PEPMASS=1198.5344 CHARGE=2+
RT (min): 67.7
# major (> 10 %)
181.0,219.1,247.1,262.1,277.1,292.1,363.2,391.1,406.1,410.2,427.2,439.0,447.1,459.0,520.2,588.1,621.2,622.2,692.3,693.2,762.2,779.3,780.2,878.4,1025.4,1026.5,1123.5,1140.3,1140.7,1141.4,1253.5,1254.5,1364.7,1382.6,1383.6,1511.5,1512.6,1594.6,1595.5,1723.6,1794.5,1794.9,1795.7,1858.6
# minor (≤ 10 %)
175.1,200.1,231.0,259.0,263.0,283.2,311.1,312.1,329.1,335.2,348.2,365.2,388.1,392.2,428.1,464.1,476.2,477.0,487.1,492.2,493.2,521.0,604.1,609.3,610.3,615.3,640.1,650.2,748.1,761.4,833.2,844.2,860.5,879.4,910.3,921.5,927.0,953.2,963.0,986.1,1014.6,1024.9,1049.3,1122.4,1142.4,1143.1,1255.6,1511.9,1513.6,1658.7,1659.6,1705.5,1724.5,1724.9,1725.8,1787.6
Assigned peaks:
  175.1 y1
  219.1 a2
  247.1 b2
  262.1 y2
  391.1 y3
  410.2 b3
  520.2 y4 or b4-H2O
  609.3 b5
  621.2 y5
  622.2 y5 13C
  692.3 y6
  693.2 y6 13C
  761.4 y7-H2O
  762.2 y7-NH3
  779.3 y7
  780.2 y7 13C
  878.4 y8
  879.4 y8 13C
  1025.4 y9
  1026.5 y9 13C
  1122.4 y10-H2O
  1123.5 y10-NH3
  1140.3 y10
  1253.5 y11
  1254.5 y11 13C
  1382.6 y12
  1383.6 y12 13C
  1511.5 y13
  1658.7 y14
  1787.6 y15
  1858.6 y16
What it could be:
1) VFYQAEM(ox)EELDFVSATEESR - 99%
PTMs: oxidation on M7 | Calculated mass: 2395.0526 Da | Intensity explained: 56% | Measured neutral mass: 2395.054 Da | Stretches of unproven order: V1-F2, T16-E17

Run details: Digestion protease: trypsin. How were the ions fragmented? By HCD. The fragment scans are low resolution (about ±0.5 m/z).